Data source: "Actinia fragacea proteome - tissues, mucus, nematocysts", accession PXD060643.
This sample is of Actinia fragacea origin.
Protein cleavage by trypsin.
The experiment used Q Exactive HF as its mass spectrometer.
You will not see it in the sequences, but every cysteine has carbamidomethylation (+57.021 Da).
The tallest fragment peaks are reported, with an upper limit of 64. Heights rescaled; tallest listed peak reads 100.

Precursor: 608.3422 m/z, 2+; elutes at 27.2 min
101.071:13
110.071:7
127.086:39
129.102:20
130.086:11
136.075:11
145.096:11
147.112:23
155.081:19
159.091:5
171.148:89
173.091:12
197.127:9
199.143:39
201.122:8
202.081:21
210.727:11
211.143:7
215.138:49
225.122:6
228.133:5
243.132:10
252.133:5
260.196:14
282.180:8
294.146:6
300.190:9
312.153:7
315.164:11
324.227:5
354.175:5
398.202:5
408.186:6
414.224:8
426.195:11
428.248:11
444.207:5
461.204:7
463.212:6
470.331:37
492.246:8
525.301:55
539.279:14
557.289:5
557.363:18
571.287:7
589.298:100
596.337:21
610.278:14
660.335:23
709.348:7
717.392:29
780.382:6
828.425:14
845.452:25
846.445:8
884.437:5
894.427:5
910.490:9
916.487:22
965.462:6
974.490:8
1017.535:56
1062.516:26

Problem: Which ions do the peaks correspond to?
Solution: 147.112 [y(1) +K] | 260.196 [y(2) +I] | 470.331 [y(4) +PI] | 557.363 [y(5) +S] | 717.392 [y(6) +C] | 845.452 [y(7) +Q] | 916.487 [y(8) +A] | 1017.535 [y(9) +T] | 199.143 [b(2) +VV] | 300.190 [b(3) +T] | 129.102 [y(1)-H2O] | 130.086 [y(1)-NH3] | 828.425 [y(7)-NH3] | 414.224 [y(7)-H2O²⁺] | 282.180 [b(3)-H2O] | 171.148 [a(2)] | 324.227 [internal PII] | 101.071 [Q immonium]

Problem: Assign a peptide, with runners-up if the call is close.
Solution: VVTAQCSPIIK
Certainty: 0.99

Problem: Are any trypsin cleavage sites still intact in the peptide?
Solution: No, none.

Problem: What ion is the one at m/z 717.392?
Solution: m/z: 717.392 | Ion: y(6) | Description: the last 6 residues (CSPIIK), charge 1+